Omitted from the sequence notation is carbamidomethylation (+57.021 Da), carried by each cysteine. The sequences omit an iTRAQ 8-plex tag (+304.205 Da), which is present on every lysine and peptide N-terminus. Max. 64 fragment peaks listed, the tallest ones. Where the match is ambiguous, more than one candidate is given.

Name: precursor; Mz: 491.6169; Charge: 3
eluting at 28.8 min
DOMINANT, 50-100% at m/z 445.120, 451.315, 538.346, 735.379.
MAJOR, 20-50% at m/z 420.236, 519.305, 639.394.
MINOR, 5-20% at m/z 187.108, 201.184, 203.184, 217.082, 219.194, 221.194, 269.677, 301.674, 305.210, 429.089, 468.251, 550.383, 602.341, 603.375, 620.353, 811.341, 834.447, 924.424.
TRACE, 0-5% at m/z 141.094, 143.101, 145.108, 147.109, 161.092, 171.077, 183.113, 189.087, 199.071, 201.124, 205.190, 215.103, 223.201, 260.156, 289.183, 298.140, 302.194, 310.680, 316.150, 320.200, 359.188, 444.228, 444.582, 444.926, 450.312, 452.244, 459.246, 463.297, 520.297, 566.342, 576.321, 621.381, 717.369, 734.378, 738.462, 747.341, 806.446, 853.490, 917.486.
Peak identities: 161.092 is int TS-CO, 171.077 is int TS-H2O, 183.113 is int VT-H2O, 187.108 is int DV-CO, 189.087 is int TS, 199.071 is int TD-H2O, 201.124 is int VT, 215.103 is int DV, 217.082 is int TD, 269.677 is y(2)++, 298.140 is int VTD-H2O, 305.210 is intact tag, 316.150 is int VTD, 320.200 is y(3)++, 420.236 is b(1), 451.315 is y(1), 519.305 is b(2), 538.346 is y(2), 602.341 is b(3)-H2O, 620.353 is b(3), 621.381 is y(3)-H2O, 639.394 is y(3), 717.369 is b(4)-H2O, 735.379 is b(4), 738.462 is y(4), 806.446 is a(5), 834.447 is b(5), 853.490 is y(5), 917.486 is b(6)-H2O
Interpretation: DVTDVTSK 99%
Modifications: only the fixed ones
Elemental formula: C49[13C]14H109N15[15N]2O22
Theoretical neutral mass: 1471.8343 Da
Mass error: -3.7 ppm
Matched intensity: 66%
Bonds covered: 7 of 7
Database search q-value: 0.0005
Precursor neutral mass: 1471.829 Da
Stretches of unproven order: none

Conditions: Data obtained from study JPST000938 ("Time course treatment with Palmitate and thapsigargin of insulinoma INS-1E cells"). The material is from Rattus rattus. Conditions of this sample: material: INS-1E insulinoma cells; strain: INS-1E. Digestion was done with trypsin. Precursors were fragmented using HCD; instrument: LTQ Orbitrap Velos.